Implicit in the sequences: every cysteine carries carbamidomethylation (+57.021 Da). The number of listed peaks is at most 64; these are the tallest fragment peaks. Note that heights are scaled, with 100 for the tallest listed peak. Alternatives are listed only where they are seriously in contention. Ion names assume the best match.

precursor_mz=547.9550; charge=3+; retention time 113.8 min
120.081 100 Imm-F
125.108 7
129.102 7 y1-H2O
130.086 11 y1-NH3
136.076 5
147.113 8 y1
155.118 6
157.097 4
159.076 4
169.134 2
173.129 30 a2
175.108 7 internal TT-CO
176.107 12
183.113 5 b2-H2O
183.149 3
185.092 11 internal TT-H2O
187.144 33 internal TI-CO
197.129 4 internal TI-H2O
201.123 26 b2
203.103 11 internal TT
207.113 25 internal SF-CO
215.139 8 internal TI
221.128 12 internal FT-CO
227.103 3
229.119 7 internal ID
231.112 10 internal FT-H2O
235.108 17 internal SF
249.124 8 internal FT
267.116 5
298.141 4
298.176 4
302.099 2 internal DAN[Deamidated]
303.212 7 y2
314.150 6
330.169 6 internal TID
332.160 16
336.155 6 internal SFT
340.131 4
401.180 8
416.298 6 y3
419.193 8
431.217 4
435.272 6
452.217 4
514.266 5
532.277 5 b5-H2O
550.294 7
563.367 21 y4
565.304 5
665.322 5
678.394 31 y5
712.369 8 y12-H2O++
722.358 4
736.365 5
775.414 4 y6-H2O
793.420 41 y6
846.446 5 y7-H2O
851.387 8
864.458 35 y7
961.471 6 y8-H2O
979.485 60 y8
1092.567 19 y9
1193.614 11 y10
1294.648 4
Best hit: LSFTTIDAN[Deamidated]DFLRK [0.99]
Modified residues: deamidation on N9
Formula: C74H116N18O24
Monoisotopic mass: 1640.8410 Da
Cleavages seen: 11 of 13
Precursor neutral mass: 1640.843 Da
Order not shown by the fragments: L1-S2, F3-T4

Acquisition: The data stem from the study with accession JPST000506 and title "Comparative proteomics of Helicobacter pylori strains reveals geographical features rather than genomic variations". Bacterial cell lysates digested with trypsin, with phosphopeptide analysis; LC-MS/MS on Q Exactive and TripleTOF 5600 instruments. Sample conditions: organism: Helicobacter pylori. Protease used: trypsin.